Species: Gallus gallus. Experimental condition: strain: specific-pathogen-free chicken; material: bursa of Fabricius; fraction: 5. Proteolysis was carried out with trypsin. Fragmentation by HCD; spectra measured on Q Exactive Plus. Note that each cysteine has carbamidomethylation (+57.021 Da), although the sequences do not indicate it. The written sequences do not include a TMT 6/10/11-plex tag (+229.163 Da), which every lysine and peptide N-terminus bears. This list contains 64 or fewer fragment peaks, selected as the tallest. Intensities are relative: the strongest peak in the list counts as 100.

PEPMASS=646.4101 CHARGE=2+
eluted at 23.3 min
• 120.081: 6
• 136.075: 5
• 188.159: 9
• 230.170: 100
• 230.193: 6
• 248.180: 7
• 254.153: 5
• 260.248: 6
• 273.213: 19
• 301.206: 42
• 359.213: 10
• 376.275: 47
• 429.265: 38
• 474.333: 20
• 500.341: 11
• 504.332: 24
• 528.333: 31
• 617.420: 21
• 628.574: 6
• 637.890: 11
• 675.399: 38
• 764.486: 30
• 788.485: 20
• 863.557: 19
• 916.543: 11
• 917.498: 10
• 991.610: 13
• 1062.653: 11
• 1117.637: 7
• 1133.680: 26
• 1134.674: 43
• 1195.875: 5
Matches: {"AQVFLQK": "99%"}
Modifications: only the fixed ones; Calculated monoisotopic mass: 1290.8066 Da; Bond coverage: 6 of 6; Protein match: ATP-dependent zinc metalloprotease YME1L1 (YME1L1, Q5ZIG8); Location: 220-226; Taxon: Gallus gallus
Matched peaks: 376.28 = y1+, 504.33 = y2+, 617.42 = y3+, 764.49 = y4+, 863.56 = y5+, 991.61 = y6+, 301.21 = b1+, 429.27 = b2+, 528.33 = b3+, 675.40 = b4+, 788.49 = b5+, 916.54 = b6+, 273.21 = a1+, 500.34 = a3+, 637.89 = prec-NH3++, 120.08 = imm. F, 230.17 = tag ion